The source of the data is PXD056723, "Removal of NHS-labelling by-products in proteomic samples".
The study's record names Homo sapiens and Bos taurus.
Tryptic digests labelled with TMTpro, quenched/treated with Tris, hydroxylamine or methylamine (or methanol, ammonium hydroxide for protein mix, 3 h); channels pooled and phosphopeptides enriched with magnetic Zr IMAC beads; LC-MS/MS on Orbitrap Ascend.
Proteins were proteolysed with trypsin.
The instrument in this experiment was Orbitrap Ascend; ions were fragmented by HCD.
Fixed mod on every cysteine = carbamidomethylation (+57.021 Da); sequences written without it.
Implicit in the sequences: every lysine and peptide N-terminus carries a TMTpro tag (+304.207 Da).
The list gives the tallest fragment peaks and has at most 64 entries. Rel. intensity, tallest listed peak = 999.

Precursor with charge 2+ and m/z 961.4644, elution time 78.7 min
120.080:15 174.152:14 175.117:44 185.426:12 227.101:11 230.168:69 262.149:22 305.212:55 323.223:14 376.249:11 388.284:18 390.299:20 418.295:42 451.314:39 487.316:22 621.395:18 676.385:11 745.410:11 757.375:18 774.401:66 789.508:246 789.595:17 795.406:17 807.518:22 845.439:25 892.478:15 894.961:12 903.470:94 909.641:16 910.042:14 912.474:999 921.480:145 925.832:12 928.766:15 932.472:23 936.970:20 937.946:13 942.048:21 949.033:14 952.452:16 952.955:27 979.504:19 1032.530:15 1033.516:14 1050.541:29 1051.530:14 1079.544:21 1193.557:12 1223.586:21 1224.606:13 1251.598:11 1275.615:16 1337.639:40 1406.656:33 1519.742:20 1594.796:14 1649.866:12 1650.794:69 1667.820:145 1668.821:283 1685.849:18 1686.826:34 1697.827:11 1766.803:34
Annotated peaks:
ion	m/z
y1 +R	175.117
y2 +S	262.149
y7	774.401
y8 +A	845.439
y9 +S	932.472
y10 +F	1079.544
y12 +GS	1223.586
y13 +N	1337.639
b1 +L	418.295
y7-NH3	757.375
y14-H3PO4	1406.656
b2-H3PO4	487.316
b5-H3PO4	745.410
b6-H3PO4	892.478
b7-H3PO4	979.504
b8-H3PO4	1050.541
a1	390.299
precursor-H3PO4++	912.474
precursor-H2O++	952.452
precursor-NH3++	952.955
imm F	120.080
tag ion	305.212
Candidates, best first:
  LS(ph)NGSFSAPSLTNSR - 0.90
  LSNGS(ph)FSAPSLTNSR - 0.05
Monoisotopic mass: 1920.9267 Da | Share of listed intensity explained: 49% | Neutral mass: 1920.914 Da | Residues whose order the peaks leave open: G4-S5, P9-N13